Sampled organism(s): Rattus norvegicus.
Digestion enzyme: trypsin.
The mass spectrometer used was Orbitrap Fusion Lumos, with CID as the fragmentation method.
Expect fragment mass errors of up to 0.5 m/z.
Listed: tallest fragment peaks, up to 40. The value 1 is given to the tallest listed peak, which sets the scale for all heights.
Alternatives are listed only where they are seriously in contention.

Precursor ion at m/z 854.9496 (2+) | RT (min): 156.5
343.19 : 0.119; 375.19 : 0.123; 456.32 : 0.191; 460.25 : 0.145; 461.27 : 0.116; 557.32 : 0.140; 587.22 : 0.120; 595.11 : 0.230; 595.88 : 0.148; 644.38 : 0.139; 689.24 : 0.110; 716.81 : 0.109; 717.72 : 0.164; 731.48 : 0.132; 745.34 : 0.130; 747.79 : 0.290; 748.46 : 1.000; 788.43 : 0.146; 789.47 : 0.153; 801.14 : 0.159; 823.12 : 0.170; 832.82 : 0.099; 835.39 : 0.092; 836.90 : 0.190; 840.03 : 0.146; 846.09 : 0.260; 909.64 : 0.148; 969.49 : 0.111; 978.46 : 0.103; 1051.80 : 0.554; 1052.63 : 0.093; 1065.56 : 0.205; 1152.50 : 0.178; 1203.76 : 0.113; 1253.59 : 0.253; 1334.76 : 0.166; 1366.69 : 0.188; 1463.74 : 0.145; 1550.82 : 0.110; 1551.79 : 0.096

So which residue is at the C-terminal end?
R, arginine.

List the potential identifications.
(tmt)-LLTSPDISYDEAR (prob. 99%)

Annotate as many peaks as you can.
375.19: y3
1065.56: y9
1152.50: y10
1253.59: y11
1366.69: y12
343.19: b1
456.32: b2
557.32: b3
644.38: b4
969.49: b7
1334.76: b10
1463.74: b11
835.39: y7-H2O
846.09: precursor-H2O^2

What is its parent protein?
Spectrin beta chain (LOC314251, A6HCB4), residues 1294 to 1306 (shared; other genes: 1).